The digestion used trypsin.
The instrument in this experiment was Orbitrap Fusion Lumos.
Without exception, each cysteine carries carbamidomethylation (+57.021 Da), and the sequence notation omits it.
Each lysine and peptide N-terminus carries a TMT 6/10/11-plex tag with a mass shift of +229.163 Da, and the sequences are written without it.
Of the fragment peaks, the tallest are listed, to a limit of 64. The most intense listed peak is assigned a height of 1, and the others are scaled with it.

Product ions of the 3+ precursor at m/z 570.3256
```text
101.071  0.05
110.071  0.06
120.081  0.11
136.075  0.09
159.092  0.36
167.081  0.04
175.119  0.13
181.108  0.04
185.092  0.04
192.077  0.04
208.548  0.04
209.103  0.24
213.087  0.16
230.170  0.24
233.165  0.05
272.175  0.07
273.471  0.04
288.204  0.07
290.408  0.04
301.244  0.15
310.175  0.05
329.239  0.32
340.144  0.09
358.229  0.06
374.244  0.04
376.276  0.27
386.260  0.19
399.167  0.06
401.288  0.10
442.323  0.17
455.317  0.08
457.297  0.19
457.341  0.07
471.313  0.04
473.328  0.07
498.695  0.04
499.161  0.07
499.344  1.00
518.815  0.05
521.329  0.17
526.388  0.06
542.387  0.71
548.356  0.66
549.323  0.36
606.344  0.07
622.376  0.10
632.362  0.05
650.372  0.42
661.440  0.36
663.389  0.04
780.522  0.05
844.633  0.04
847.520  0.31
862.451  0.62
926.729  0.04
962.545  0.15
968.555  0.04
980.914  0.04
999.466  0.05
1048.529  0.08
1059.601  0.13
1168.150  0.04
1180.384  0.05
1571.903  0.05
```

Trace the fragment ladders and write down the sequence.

The precursor is at m/z 570.3256, its charge is 3+, and its neutral mass is 1707.955 Da.

From the C-terminus, the y series, with water plus one proton (19.018) as its origin:
y1 175.119: +156.101 = R
y2 288.204: +113.085 = L/I
y3 401.288: +113.084 = L/I
y4 548.356: +147.068 = F
y5 661.440: +113.084 = L/I
y6 847.520: +186.080 = W
y7 962.545: +115.025 = D
y8 1059.601: +97.056 = P
Final y -> MH+: 649.36 = an open gap

b series, read from the N-terminus, starting from a proton (1.007):
b1 329.239: +328.232 = V with the terminal +229.16
b2 386.260: +57.021 = G
b3 549.323: +163.063 = Y
b4 650.372: +101.049 = T
b6 862.451: +212.079 = a mass that would fit D + P
b7 1048.529: +186.078 = W

Answer: the peptide is VGYTPDWIFLLR, with calculated mass 1707.955 Da. These steps cannot tell L from I.

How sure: 99%
Fragment annotation:
  120.081 F immonium
  136.075 Y immonium
  159.092 W immonium
  175.119 y1
  185.092 int. PD-CO
  213.087 int. PD
  230.170 cleaved tag
  288.204 y2
  301.244 a1
  329.239 b1
  374.244 int. IFL
  386.260 b2
  399.167 int. PDW
  401.288 y3
  521.329 a3
  548.356 y4
  549.323 b3
  622.376 a4
  632.362 b4-H2O
  650.372 b4
  661.440 y5
  847.520 y6
  862.451 b6
  962.545 y7
  1048.529 b7
  1059.601 y8